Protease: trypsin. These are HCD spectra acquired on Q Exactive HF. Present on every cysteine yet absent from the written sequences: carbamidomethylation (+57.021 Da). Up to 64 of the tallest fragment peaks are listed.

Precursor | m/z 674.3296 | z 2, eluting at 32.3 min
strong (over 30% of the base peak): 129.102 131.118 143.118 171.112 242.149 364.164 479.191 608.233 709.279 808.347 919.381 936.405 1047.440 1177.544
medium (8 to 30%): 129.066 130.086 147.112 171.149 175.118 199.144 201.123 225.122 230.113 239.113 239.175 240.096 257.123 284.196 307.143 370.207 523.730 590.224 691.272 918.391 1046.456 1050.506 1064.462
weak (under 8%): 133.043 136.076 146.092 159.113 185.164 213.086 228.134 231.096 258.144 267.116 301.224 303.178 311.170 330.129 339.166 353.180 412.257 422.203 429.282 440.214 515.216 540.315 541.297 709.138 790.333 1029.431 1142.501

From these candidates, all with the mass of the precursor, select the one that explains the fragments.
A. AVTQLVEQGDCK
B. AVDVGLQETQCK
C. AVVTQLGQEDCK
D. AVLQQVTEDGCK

D. Match counts for b and y ions: 5 for A, 4 for B, 4 for C and 14 for D.

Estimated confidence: almost certain
Identified fragments: 147.112 -> y1, 307.143 -> y2, 364.164 -> y3, 479.191 -> y4, 608.233 -> y5, 709.279 -> y6, 808.347 -> y7, 936.405 -> y8, 1064.462 -> y9, 1177.544 -> y10, 171.112 -> b2, 284.196 -> b3, 412.257 -> b4, 540.315 -> b5, 129.102 -> y1-H2O, 130.086 -> y1-NH3, 590.224 -> y5-H2O, 691.272 -> y6-H2O, 790.333 -> y7-H2O, 918.391 -> y8-H2O, 919.381 -> y8-NH3, 1046.456 -> y9-H2O, 1047.440 -> y9-NH3, 523.730 -> y9-H2O 2+, 143.118 -> a2, 201.123 -> internal VT, 213.086 -> internal TE-H2O, 228.134 -> internal QV, 231.096 -> internal TE, 242.149 -> internal LQ, 257.123 -> internal QQ, 370.207 -> internal LQQ, 133.043 -> imm(C(cam))